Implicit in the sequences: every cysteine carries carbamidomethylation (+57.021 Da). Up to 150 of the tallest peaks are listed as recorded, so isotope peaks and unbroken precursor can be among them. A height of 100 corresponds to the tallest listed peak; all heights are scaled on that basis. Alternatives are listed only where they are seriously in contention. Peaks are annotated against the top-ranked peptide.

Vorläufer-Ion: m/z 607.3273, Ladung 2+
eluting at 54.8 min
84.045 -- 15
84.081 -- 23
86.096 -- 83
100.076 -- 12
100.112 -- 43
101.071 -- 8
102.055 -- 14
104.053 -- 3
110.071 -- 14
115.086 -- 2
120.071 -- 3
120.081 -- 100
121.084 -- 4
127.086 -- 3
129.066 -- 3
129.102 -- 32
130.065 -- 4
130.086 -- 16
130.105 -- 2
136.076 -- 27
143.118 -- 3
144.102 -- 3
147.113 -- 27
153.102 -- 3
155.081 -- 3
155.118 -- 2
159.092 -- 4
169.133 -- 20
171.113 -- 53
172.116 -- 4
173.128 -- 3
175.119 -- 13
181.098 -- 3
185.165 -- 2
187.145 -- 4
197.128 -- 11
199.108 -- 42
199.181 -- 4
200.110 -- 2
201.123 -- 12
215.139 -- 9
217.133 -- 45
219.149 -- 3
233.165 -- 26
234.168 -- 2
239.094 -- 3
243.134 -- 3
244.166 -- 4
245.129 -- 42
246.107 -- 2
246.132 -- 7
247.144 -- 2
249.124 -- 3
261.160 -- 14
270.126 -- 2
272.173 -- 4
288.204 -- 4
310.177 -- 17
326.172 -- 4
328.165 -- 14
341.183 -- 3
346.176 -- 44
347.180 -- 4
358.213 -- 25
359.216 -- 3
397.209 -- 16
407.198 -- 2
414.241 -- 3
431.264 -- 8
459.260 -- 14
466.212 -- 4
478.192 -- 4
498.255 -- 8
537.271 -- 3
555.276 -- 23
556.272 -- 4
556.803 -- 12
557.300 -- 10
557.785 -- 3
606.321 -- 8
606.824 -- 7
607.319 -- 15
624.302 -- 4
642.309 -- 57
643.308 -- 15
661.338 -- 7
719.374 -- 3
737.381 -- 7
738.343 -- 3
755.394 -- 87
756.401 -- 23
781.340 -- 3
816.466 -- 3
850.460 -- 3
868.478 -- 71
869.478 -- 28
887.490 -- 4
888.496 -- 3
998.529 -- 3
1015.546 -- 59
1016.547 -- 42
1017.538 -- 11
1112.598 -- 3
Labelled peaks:
| m/z | ion |
|---|---|
| 147.113 | y1 |
| 310.177 | y2 |
| 397.209 | y3 |
| 498.255 | y4 |
| 555.276 | y5 |
| 642.309 | y6 |
| 755.394 | y7 |
| 868.478 | y8 |
| 1015.546 | y9 |
| 1112.598 | y10 |
| 556.803 | y10^2 |
| 199.108 | b2 |
| 346.176 | b3 |
| 459.260 | b4 |
| 129.102 | y1-18 |
| 130.086 | y1-17 |
| 537.271 | y5-18 |
| 624.302 | y6-18 |
| 737.381 | y7-18 |
| 850.460 | y8-18 |
| 181.098 | b2-18 |
| 328.165 | b3-18 |
| 171.113 | a2 |
| 431.264 | a4 |
| 173.128 | LS-28 internal |
| 201.123 | LS internal |
| 217.133 | PF-28 internal |
| 233.165 | FL-28 internal |
| 245.129 | PF internal |
| 246.107 | SGT internal |
| 261.160 | FL internal |
| 358.213 | PFL internal |
| 84.081 | imm(K-17) |
| 86.096 | imm(L/I) |
| 120.081 | imm(F) |
| 136.076 | imm(Y) |
| 121.084 | imm(F) isotope |
| 130.105 | y1-18 isotope |
| 172.116 | a2 isotope |
| 200.110 | b2 isotope |
| 234.168 | FL-28 internal isotope |
| 246.132 | PF internal isotope |
| 347.180 | b3 isotope |
| 359.216 | PFL internal isotope |
| 557.300 | y10^2 isotope |
| 643.308 | y6 isotope |
| 756.401 | y7 isotope |
| 869.478 | y8 isotope |
| 1016.547 | y9 isotope |
Peptide call: TPFLLSGTSYK, probability 99%
Molecular formula: C57H88N12O17
Calculated monoisotopic mass: 1212.6390 Da
Precursor error: +0.8 ppm
Explained intensity: 78%
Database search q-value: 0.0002
Protein: Trifunctional enzyme subunit beta, mitochondrial (HADHB, P55084)
Protein positions: 62-72
Protein's organism: Homo sapiens

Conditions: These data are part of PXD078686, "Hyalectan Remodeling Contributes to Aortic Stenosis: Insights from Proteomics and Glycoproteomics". Species sampled: Homo sapiens. Experimental condition: material: aortic valve leaflet; extract: 4 M guanidine hydrochloride extract (core matrisome), deglycosylated. The proteins were cleaved with trypsin. MS/MS on Q Exactive HF, fragmentation by HCD.